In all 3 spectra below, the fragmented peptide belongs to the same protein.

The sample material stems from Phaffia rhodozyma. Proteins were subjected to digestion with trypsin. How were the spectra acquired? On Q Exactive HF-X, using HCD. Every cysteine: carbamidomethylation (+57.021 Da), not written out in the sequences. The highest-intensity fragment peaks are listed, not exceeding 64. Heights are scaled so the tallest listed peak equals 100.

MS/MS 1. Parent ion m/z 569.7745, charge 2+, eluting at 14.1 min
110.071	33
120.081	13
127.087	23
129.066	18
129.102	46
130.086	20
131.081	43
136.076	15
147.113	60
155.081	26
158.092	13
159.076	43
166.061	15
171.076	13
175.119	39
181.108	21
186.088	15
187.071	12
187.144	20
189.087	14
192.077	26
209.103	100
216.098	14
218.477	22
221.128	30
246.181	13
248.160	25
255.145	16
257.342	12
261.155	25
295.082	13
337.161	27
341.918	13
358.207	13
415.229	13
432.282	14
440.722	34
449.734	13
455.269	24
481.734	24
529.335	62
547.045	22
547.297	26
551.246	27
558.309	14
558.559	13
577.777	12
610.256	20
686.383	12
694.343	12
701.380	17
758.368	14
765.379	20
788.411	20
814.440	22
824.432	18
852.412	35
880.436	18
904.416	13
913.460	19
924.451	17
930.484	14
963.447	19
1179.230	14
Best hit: SAQSAM(ox)DSVVK (near certain)
Explained peaks:
147.11,y1
129.10,y1-H2O
131.08,a2
159.08,b2
852.41,y8
481.73,y9-H2O(2+)
788.41,y8-CH4SO
130.09,y1-NH3
765.38,y7
963.45,y9-NH3
432.28,y4
246.18,y2
694.34,y6
Likely interfering peptide: AHQTGDPLATK, 2+, precursor 569.80. Ions: b2 209.10, y2 248.16, b3 337.16, y5 529.34, b6 610.26, y7 701.38, y9 930.48

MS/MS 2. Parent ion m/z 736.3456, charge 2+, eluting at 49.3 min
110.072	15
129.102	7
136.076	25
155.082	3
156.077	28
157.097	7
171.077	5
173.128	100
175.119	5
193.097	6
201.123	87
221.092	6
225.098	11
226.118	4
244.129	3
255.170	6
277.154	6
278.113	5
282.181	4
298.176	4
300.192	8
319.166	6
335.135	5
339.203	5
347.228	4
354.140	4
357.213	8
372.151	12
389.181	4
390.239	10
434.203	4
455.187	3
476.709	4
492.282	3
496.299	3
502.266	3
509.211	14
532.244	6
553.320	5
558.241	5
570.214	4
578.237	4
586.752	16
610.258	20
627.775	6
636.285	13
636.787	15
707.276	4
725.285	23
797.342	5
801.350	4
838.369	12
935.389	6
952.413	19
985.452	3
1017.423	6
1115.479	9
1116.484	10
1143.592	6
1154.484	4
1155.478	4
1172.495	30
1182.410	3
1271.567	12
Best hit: SIVGYNLDTHSEH (near certain)
Explained peaks:
173.13,a2
201.12,b2
1172.50,y10
156.08,y1
136.08,imm. Y
725.29,y6
610.26,y5
952.41,y8
586.75,y10(2+)
636.79,y11(2+) iso1
110.07,imm. H
509.21,y4
636.29,y11(2+)
1271.57,y11
838.37,y7
372.15,y3
225.10,int(HS)
1116.48,y9 iso1
1115.48,y9
357.21,b4
300.19,b3
129.10,int(VG-CO)
157.10,int(VG)
935.39,y8-NH3
193.10,int(GY-CO)
627.78,y11-NH3(2+)
221.09,int(GY)
339.20,b4-H2O
335.14,int(GYN)
278.11,int(YN)
558.24,y9(2+)
1155.48,y10-NH3
282.18,b3-H2O
476.71,y8(2+)
354.14,y3-H2O
707.28,y6-H2O
434.20,int(VGYN)
578.24,y10-NH3(2+)
1154.48,y10-H2O
455.19,int(THSE)
502.27,b5-H2O

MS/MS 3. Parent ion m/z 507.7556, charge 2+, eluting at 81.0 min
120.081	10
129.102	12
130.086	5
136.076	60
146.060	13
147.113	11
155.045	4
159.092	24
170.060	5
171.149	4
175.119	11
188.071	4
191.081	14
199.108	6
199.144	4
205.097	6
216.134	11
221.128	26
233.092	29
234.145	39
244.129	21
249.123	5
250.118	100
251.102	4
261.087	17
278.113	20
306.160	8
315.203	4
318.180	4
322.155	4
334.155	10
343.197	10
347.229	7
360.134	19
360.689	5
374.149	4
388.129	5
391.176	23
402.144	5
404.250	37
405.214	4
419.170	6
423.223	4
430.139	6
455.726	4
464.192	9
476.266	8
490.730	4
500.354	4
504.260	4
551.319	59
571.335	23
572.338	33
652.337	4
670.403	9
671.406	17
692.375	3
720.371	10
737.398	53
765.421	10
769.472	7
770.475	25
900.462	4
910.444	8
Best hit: NYWFGISK (near certain)
Explained peaks:
250.12,a2
136.08,imm. Y
551.32,y5
737.40,y6
234.15,y2
404.25,y4
159.09,imm. W
391.18,int(WFG)
278.11,b2
261.09,b2-NH3
129.10,y1-H2O
147.11,y1
216.13,y2-H2O
720.37,y6-NH3
120.08,imm. F
334.16,int(WF)
464.19,b3
306.16,int(WF-CO)
347.23,y3
205.10,int(FG)
130.09,y1-NH3
360.69,y6-NH3(2+)
405.21,int(FGIS)
900.46,y7
318.18,int(FGI)
504.26,int(WFGI)
Likely interfering peptide: SGVVVPIWR, 2+, precursor 506.80. Ions: y1 175.12, b3 244.13, b4 343.20, y4 571.34, y5 670.40, y6 769.47

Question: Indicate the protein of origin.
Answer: Mitochondrial F1F0-ATP synthase, subunit g/ATP20 (A0A0F7SHX1).

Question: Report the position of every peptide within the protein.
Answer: SAQSAMDSVVK (35-45), NYWFGISK (109-116), SIVGYNLDTHSEH (144-156).

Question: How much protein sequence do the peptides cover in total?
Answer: Residue count: 32 covered of 156 total (21%).